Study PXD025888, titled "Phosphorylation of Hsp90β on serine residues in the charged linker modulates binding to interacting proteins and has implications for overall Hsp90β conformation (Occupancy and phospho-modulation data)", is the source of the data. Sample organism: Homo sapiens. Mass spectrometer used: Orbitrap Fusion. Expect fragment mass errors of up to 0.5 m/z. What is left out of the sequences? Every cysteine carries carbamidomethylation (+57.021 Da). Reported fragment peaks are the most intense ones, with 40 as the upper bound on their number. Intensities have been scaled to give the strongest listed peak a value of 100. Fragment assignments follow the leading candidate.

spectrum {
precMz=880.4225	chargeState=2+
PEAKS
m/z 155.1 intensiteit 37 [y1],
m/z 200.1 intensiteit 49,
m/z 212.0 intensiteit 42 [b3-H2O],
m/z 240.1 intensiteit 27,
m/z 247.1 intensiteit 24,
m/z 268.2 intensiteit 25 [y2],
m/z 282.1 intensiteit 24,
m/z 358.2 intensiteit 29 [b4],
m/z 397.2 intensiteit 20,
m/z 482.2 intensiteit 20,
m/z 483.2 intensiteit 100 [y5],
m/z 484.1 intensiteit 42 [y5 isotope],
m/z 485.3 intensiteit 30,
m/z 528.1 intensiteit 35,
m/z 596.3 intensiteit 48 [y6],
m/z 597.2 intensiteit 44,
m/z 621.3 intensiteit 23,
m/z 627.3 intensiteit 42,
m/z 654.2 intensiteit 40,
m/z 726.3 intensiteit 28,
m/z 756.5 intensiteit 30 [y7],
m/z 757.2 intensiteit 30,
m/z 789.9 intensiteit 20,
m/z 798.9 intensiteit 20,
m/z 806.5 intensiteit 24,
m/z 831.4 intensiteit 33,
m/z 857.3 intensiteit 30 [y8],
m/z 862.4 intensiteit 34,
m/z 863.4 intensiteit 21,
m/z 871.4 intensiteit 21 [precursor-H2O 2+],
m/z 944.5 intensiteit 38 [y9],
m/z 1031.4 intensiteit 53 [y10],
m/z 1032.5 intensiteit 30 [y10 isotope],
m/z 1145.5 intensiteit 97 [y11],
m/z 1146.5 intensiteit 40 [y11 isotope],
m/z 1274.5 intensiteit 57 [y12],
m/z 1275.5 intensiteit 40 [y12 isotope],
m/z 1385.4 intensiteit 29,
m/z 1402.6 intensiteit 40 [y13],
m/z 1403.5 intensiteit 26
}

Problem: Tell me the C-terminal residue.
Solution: Lysine, K.

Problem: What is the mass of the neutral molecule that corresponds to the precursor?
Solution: The calculation (m/z − 1.00728) × 2 returns 1758.830 Da.

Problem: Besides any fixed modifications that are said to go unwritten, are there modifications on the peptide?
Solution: Yep: a heavy SILAC label on K17.

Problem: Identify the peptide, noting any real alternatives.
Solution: ASAQQENSSTCIGSAIK(+8) [99%]

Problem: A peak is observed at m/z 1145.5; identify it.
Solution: m/z: 1145.5 | Ion: y11 | Description: the last 11 residues (NSSTCIGSAIK), charge 1+

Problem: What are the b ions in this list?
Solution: b4.